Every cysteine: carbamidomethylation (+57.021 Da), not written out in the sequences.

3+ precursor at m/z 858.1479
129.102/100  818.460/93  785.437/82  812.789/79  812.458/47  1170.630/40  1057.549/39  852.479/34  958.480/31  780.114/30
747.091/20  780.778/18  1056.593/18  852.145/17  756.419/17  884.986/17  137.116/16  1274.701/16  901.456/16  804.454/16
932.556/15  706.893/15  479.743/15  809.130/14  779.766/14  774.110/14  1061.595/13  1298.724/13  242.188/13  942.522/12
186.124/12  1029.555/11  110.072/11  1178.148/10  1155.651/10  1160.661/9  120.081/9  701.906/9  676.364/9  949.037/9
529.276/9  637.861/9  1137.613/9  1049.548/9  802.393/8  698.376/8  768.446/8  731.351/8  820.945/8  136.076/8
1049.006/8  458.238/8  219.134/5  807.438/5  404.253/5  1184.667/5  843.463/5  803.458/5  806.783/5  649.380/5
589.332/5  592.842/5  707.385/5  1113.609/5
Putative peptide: DMRQTVAVGVIKNVEKKSGGAGKVT (prob. 99%)
Modified residues: none | Calculated mass: 2571.4167 Da | Precursor mass error: +2.0 ppm | Intensity explained: 38% | From protein: Elongation factor 1-alpha 2 (EEF1A2, Q05639) | Protein's organism: Homo sapiens | Measured neutral mass: 2571.422 Da
Peak annotations: 219.13 is y2, 404.25 is y4, 589.33 is y7, 676.36 is y8, 804.45 is y9, 932.56 is y10, 1061.60 is y11, 1160.66 is y12, 1274.70 is y13, 637.86 is y13²⁺, 701.91 is y14²⁺, 731.35 is b6, 802.39 is b7, 901.46 is b8, 958.48 is b9, 479.74 is b9²⁺, 1057.55 is b10, 529.28 is b10²⁺, 1170.63 is b11, 1298.72 is b12, 706.89 is b13²⁺, 756.42 is b14²⁺, 820.95 is b15²⁺, 884.99 is b16²⁺, 949.04 is b17²⁺, 1113.61 is b22²⁺, 698.38 is b13-NH3²⁺, 1029.56 is a10, 852.15 is p-H2O³⁺, 852.48 is p-NH3³⁺

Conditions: Sample from Homo sapiens. Recorded for this sample: strain: MCF-7; material: cell lysate; method: SILAC, Q Exactive; silac pair: MCF-7 vs MCF-7 control. These are HCD spectra.